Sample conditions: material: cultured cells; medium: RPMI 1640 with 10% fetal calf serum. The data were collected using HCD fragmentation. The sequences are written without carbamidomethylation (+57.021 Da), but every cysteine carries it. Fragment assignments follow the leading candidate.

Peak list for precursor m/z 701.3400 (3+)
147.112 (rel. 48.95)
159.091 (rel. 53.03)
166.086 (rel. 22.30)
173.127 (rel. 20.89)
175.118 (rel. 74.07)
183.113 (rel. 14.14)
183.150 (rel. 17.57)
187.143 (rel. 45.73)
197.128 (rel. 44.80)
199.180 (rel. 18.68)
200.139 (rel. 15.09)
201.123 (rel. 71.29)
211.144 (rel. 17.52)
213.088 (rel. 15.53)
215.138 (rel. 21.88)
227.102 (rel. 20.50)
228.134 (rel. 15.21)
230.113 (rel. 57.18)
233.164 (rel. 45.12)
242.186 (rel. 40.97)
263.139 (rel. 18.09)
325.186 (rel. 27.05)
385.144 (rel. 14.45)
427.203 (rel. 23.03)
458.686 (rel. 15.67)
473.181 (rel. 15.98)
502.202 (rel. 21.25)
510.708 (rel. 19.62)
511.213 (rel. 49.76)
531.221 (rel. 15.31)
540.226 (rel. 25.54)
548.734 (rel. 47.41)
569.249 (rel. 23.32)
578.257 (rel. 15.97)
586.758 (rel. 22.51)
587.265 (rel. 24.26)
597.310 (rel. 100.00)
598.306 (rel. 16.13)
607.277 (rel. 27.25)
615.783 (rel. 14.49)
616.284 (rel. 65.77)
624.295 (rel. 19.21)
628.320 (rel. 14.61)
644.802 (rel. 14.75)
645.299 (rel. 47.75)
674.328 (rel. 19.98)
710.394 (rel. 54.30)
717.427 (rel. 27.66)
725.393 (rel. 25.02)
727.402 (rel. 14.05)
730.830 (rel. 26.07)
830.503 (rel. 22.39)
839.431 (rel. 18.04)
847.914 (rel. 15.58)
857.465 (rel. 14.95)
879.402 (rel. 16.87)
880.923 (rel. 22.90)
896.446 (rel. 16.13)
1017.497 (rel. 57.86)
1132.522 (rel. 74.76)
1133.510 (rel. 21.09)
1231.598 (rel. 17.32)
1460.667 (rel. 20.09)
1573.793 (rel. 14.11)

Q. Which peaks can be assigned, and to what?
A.
  175.118 y1 +R
  427.203 y3 +HD
  597.310 y5 +GL
  710.394 y6 +L
  857.465 y7 +F
  1017.497 y8 +C
  1132.522 y9 +D
  1231.598 y10 +V
  1460.667 y12 +ND
  730.830 y12++
  215.138 b2 +IT
  197.128 b2-H2O
  325.186 b3-H2O
  187.143 a2
  159.091 imm W

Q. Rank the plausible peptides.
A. ITQWLNDVDCFLGLHDR
Conf.: near certain, 99%
Other possibilities: n/a

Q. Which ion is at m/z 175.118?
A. The identity of the m/z 175.118 peak is y1: the last residue (R), charge 1+.

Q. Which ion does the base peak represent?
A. The m/z 597.310 peak is y5, meaning the last 5 residues (GLHDR), charge 1+.

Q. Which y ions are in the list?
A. y1, y3, y5, y6, y7, y8, y9, y10 and y12.

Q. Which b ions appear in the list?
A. b2.